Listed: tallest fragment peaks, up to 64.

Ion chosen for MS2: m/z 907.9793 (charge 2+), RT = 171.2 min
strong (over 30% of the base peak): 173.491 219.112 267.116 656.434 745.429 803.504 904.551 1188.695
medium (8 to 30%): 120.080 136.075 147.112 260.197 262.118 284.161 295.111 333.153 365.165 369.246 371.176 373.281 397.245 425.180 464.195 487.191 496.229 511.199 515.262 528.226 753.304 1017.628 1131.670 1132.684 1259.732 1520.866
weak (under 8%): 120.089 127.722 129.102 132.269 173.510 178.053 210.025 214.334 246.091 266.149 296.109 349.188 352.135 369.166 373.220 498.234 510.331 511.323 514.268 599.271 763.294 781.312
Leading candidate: YMGGFAGNITFPSVILK (0.99)
Modifications: none
Explained intensity: 65%
Bond coverage: 12 of 16
From protein: NADH dehydrogenase [ubiquinone] 1 beta subcomplex subunit 3 (Ndufb3, Q9CQZ6)
Location: 59-75
Precursor neutral mass: 1813.944 Da
Peak assignments: 120.080 immonium F | 129.102 y1-18 | 136.075 immonium Y | 147.112 y1 | 219.112 int FA | 246.091 int MGG | 260.197 y2 | 262.118 int GGF | 266.149 int PSV-18 | 267.116 a2 | 284.161 int PSV | 295.111 b2 | 333.153 int GGFA | 352.135 b3 | 373.281 y3 | 397.245 int PSVI | 510.331 int PSVIL | 656.434 y6 | 803.504 y7 | 904.551 y8 | 1017.628 y9 | 1131.670 y10 | 1188.695 y11 | 1259.732 y12 | 1520.866 y15

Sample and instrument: Source organism: Mus musculus. Enzyme: trypsin. The instrument was Orbitrap Fusion Lumos, and the fragmentation method was HCD.